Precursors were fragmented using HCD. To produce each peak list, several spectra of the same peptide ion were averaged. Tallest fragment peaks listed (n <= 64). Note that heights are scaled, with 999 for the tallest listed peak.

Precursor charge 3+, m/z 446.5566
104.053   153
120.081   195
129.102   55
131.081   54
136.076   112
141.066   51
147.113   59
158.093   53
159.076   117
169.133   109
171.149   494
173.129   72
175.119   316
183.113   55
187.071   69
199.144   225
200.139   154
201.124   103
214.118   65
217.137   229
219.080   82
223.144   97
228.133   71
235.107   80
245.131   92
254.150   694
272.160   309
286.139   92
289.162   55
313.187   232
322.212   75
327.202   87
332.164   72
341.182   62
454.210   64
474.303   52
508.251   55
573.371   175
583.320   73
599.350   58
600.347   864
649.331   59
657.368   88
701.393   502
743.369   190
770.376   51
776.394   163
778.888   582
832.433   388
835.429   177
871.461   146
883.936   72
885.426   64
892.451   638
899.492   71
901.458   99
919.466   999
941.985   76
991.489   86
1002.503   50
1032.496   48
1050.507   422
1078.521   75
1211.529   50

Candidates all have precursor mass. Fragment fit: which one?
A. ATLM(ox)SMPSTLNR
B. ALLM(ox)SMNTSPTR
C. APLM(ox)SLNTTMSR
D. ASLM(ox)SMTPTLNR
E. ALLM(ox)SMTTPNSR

D: ASLM(ox)SMTPTLNR. Count of matched b and y ions: 2 for A, 1 for B, 2 for C, 8 for D and 1 for E.

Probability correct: 95%
Annotation:
* 919.466 = y8
* 600.347 = y5
* 254.150 = b3-H2O
* 701.393 = y6
* 832.433 = y7
* 175.119 = y1
* 272.160 = b3
* 200.139 = int. LN-CO
* 104.053 = imm M
* 159.076 = b2
* 201.124 = int. SL
* 901.458 = y8-H2O
* 219.080 = int. SM
* 583.320 = y5-NH3
* 173.129 = int. SL-CO
* 228.133 = int. LN
* 289.162 = y2
* 183.113 = int. SL-H2O
* 131.081 = a2
* 158.093 = y1-NH3
* 141.066 = b2-H2O
* 1002.503 = y9-CH4SO